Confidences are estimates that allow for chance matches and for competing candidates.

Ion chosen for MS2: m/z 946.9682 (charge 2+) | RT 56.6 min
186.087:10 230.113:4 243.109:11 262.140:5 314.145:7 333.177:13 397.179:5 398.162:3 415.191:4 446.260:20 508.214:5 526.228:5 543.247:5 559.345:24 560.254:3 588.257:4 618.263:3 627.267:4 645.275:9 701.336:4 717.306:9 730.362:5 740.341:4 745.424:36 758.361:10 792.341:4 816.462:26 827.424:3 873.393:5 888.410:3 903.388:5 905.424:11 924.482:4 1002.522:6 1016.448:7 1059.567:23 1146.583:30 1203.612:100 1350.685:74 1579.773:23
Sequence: NAGATQFGSGWAWLLADK
Estimated confidence: confident, 99%
Mods: none | Elemental formula: C87H125N23O25 | Calculated monoisotopic mass: 1891.9217 Da | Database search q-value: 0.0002 | Observed mass: 1891.922 Da | Order not fixed by the main ion series: N1-A2, G10-W11, D17-K18
Fragment matches: 186.087 b2 | 230.113 TQ internal | 243.109 b3 | 262.140 y2 | 314.145 b4 | 333.177 y3 | 397.179 b5-H2O | 398.162 b5-NH3 | 415.191 b5 | 446.260 y4 | 526.228 b6-NH3 | 543.247 b6 | 559.345 y5 | 745.424 y6 | 816.462 y7 | 873.393 b10-H2O | 1059.567 y9 | 1146.583 y10 | 1203.612 y11 | 1350.685 y12

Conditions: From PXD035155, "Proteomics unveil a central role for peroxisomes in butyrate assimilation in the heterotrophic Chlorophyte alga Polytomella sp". The sample was prepared from Polytomella sp. SAG 198.80. Sample details: strain: SAG 198.80; material: cells; medium: HAP medium with acetate (1 gC/L); time: exponential growth phase. Proteins were digested with trypsin. MS used: Q Exactive HF.